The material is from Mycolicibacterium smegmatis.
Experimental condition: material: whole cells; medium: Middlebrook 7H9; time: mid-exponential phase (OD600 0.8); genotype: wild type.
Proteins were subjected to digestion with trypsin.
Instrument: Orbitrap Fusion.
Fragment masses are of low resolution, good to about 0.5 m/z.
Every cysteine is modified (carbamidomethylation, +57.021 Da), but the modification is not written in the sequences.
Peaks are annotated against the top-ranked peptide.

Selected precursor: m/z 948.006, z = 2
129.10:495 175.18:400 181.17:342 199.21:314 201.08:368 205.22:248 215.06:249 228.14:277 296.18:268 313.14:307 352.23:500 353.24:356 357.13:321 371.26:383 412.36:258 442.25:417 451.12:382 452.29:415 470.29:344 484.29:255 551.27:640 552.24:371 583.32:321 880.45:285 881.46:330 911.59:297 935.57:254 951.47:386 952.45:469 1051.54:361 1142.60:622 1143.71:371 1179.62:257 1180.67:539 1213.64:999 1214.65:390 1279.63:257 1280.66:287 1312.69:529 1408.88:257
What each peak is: [(175.18, "y1"), (1142.60, "y10"), (1213.64, "y11"), (1312.69, "y12"), (201.08, "b2"), (371.26, "b4"), (470.29, "b5"), (583.32, "b6"), (1408.88, "y13-NH3"), (296.18, "b3-H2O"), (452.29, "b5-H2O"), (442.25, "a5"), (1143.71, "y10 isotope"), (1214.65, "y11 isotope")]
Potential peptides: {"EALGVLVAGMTAEHVLER": "90%"}
Modifications: none; Molecular formula: C82H139N23O26S; Intensity explained: 40%; Backbone bonds with an ion: 7 of 17; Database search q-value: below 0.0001; Organism: Mycolicibacterium smegmatis; Neutral mass: 1893.997 Da; Order taken from the database: E1-A2, L3-G4, G9-E17